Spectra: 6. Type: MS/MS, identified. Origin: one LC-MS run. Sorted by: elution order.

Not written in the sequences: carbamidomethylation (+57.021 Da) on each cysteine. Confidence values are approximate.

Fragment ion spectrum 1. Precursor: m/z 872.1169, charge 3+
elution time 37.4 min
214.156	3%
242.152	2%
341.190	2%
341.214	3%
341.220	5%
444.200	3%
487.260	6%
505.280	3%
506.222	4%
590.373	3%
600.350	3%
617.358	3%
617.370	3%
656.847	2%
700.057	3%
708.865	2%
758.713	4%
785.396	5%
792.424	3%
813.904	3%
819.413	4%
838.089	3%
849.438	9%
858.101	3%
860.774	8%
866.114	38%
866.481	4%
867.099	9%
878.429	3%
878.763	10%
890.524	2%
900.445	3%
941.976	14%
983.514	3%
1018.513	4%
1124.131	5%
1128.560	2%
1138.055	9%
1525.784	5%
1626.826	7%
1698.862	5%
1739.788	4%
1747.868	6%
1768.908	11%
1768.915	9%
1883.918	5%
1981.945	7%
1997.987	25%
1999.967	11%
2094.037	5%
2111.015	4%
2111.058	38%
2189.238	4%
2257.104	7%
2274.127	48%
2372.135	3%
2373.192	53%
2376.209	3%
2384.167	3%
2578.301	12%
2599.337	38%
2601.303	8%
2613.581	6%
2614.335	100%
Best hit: QLVYLDNAATSQKPNSVLEVCHK
Confidence in the match: 99%
Calculated mass: 2613.3221 Da
Measured neutral mass: 2613.329 Da
Order not shown by the fragments: Q1-L2, S11-V17, L18-V20, C21-K23
Fragment assignments:
ion	m/z
a2	214.16
b2	242.15
b3	341.22
y3	444.20
b4-NH3	487.26
b5-NH3	600.35
b5	617.37
y20^3	758.71
y6	785.40
y15^2	849.44
precursor-H2O^3	866.11
b8-NH3	900.45
y17^2	941.98
y20-H2O^2	1128.56
y13	1525.78
y14	1626.83
y16	1768.91
y18	1997.99
y19-NH3	2094.04
y19	2111.06
y20-NH3	2257.10
y20	2274.13
y21	2373.19
precursor	2614.34

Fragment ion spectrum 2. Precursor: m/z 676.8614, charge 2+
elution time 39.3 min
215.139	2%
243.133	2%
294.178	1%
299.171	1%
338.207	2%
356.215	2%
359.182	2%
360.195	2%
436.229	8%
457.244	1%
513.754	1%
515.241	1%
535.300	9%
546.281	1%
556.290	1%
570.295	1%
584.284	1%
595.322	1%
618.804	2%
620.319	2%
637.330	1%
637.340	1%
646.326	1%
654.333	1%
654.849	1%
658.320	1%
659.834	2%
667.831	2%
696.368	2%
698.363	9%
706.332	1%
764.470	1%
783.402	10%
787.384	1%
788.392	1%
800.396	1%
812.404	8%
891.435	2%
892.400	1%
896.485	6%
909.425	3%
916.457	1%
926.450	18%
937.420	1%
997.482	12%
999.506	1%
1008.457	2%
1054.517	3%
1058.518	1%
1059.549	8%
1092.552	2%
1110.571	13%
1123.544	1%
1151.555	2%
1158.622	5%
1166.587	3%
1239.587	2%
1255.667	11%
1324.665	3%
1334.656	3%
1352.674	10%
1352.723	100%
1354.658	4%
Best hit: EILANNYVFNR
Confidence in the match: 90%
Calculated mass: 1351.6884 Da
Measured neutral mass: 1351.708 Da
Order not shown by the fragments: E1-I2, F9-R11
Fragment assignments:
ion	m/z
a2	215.14
b2	243.13
internal LAN	299.17
b3-H2O	338.21
b3	356.22
y3	436.23
y4	535.30
b6-H2O	637.33
y5	698.36
b7-H2O	800.40
y6	812.40
y7-NH3	909.43
y7	926.45
y8	997.48
y9	1110.57

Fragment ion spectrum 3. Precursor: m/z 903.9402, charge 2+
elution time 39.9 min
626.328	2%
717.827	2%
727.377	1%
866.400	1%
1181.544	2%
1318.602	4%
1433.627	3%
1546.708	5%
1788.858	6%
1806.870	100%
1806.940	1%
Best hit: FIIDHTDVEEVYNGR
Confidence in the match: 90%
Calculated mass: 1805.8584 Da
Measured neutral mass: 1805.866 Da
Order not shown by the fragments: F1-I2, D7-V8, E9-R15
Fragment assignments:
ion	m/z
b5	626.33
b6	727.38
y7	866.40
y10	1181.54
y11	1318.60
y12	1433.63
y13	1546.71
precursor	1806.87

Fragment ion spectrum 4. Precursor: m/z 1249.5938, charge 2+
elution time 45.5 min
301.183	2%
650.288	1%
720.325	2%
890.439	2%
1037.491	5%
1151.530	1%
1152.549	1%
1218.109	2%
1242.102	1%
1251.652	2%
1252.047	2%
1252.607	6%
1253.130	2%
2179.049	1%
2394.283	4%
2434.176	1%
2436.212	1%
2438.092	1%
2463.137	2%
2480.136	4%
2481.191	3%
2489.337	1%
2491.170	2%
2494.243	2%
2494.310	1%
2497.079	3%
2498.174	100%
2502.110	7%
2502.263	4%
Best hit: TM(+15.99)ADLTAGINEITNPSNYSSTPGK
Confidence in the match: 90%
Calculated mass: 2497.1642 Da
Measured neutral mass: 2497.173 Da
Order not shown by the fragments: T1-A3, D4-A7, G8-I9, N10-T13, P15-T21, P22-K24
Fragment assignments:
ion	m/z
y3	301.18
b7	720.33
b9	890.44
y10	1037.49
y11	1151.53
y21	2179.05
precursor	2498.17

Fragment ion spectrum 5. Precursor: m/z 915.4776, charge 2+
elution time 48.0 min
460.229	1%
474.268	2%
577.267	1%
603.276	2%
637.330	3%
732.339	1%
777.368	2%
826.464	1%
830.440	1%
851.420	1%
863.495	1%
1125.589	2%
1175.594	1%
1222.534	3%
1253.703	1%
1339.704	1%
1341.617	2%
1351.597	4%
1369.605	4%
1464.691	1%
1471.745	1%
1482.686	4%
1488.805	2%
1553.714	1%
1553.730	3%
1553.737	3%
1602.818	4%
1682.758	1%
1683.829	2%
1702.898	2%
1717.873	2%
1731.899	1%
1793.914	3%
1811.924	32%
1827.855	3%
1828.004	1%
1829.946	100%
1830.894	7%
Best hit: QVDFSKFDLIYAGAQK
Confidence in the match: 90%
Calculated mass: 1828.9359 Da
Measured neutral mass: 1828.941 Da
Order not shown by the fragments: Q1-V2, D3-S5, F7-D8, A12-Q15
Fragment assignments:
ion	m/z
y5	474.27
b5	577.27
y6	637.33
y8	863.50
y10	1125.59
b10-H2O	1175.59
y11	1253.70
y14	1602.82
b15	1683.83
precursor	1829.95

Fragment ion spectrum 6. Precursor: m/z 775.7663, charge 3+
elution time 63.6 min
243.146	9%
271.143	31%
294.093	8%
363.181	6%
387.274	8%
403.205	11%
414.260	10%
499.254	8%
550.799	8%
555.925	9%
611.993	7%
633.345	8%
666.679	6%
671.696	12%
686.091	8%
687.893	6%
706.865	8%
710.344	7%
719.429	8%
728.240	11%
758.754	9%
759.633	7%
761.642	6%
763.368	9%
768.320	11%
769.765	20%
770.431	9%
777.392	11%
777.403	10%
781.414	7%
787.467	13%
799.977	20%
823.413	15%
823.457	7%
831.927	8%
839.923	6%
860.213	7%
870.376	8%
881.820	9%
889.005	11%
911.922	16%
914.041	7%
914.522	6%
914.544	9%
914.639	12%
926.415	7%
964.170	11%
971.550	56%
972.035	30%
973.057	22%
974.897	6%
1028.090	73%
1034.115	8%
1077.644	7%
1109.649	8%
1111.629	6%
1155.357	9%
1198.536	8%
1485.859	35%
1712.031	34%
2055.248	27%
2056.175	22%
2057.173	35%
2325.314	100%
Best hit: NGVLDDLLLSINSGKGENILIK
Confidence in the match: 90%
Calculated mass: 2324.2951 Da
Measured neutral mass: 2324.277 Da
Order not shown by the fragments: N1-G2, L9-K15, G16-K22
Fragment assignments:
ion	m/z
a3	243.15
b3	271.14
b5	499.25
b7-NH3	710.34
precursor-H2O^3	769.77
b15^2	770.43
y15^2	799.98
b8-NH3	823.41
y17^2	914.04
y17^2+i	914.54
y18^2	971.55
y19^2	1028.09
y20^2	1077.64
y14	1485.86
y16	1712.03
precursor	2325.31

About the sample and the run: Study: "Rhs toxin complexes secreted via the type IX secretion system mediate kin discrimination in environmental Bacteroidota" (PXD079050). Origin (species): Chryseobacterium nematophagum. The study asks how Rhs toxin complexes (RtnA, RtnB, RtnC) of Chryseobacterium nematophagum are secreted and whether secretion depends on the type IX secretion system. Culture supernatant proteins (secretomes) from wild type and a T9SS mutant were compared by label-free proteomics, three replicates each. Sample details: material: culture supernatant (secreted proteins); genotype: wild type; time: overnight culture; extract: TCA precipitation. The proteins were cleaved with trypsin. These spectra were measured on timsTOF HT.